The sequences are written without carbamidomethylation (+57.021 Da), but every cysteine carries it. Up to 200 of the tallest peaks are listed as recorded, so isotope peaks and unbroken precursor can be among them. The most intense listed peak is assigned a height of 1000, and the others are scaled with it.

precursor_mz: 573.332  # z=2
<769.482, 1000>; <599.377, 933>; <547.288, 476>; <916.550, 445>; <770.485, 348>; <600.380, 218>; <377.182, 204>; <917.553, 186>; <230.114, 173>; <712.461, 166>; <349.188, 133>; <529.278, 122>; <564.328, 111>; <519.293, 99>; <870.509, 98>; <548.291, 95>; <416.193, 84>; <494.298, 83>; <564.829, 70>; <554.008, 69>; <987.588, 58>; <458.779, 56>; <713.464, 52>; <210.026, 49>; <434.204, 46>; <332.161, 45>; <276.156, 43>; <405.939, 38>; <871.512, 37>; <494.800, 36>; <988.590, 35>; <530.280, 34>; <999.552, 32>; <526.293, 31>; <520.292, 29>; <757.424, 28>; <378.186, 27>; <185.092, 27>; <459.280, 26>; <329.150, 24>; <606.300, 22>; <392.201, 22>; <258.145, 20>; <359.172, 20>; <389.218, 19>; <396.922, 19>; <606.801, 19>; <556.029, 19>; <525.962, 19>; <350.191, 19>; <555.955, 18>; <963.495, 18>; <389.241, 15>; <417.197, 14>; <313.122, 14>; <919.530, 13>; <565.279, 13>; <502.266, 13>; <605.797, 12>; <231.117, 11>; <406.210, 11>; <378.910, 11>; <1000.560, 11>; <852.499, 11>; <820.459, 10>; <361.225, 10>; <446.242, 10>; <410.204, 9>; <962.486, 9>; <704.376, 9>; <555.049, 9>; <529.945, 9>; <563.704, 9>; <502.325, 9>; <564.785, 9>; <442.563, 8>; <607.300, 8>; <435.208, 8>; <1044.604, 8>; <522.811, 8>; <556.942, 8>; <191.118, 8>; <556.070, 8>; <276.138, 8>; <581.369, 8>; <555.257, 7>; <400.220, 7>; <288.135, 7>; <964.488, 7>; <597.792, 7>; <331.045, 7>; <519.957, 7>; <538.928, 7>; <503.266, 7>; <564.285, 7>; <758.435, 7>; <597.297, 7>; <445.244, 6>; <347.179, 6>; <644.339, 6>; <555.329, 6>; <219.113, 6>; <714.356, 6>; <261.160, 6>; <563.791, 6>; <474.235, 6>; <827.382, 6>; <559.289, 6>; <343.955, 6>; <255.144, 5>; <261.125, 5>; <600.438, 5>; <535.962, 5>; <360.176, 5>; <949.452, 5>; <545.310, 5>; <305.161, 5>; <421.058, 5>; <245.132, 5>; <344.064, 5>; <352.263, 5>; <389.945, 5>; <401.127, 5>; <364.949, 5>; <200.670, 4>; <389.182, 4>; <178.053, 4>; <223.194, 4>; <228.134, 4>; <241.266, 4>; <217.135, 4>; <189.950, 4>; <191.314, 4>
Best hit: TGAFGIPLIEK
P(correct): 99%
PTMs: none; Matched intensity: 87%; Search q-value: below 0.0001; Source protein: DEAD-box ATP-dependent RNA helicase CshA (cshA, Q99SH6); Protein positions: 53-63; Taxon: Staphylococcus aureus; Observed mass: 1144.649 Da
Peaks accounted for: 191.118 is internal AF-CO | 219.113 is internal AF | 230.114 is b3 | 231.117 is b3 isotope | 258.145 is y2-H2O | 276.156 is y2 | 349.188 is a4 | 350.191 is a4 isotope | 359.172 is b4-H2O | 360.176 is b4-H2O isotope | 377.182 is b4 | 378.186 is b4 isotope | 389.218 is internal AFGI | 389.241 is y3 | 406.210 is a5 | 416.193 is b5-H2O | 417.197 is b5-H2O isotope | 434.204 is b5 | 435.208 is b5 isotope | 458.779 is y8 2+ | 459.280 is y8 2+ isotope | 494.298 is y9 2+ | 494.800 is y9 2+ isotope | 502.325 is y4 | 519.293 is a6 | 520.292 is a6 isotope | 522.811 is y10 2+ | 529.278 is b6-H2O | 530.280 is b6-H2O isotope | 547.288 is b6 | 548.291 is b6 isotope | 564.328 is prec-H2O 2+ | 564.829 is prec-H2O 2+ isotope | 581.369 is y5-H2O | 599.377 is y5 | 600.380 is y5 isotope | 644.339 is b7 | 712.461 is y6 | 713.464 is y6 isotope | 757.424 is b8 | 769.482 is y7 | 770.485 is y7 isotope | 852.499 is b9-H2O | 870.509 is b9 | 871.512 is b9 isotope | 916.550 is y8 | 917.553 is y8 isotope | 987.588 is y9 | 988.590 is y9 isotope | 999.552 is b10 | 1000.560 is b10 isotope | 1044.604 is y10

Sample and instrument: The biological source of the sample is Staphylococcus aureus. Experimental condition: strain: USA300 JE2; material: cells; medium: tryptic soy agar with 100 mM MgCl2; time: 24 h growth; extract: streptavidin enrichment of probe-labelled proteins. Proteolysis: trypsin. Fragment spectra were generated by CID and measured on LTQ Orbitrap.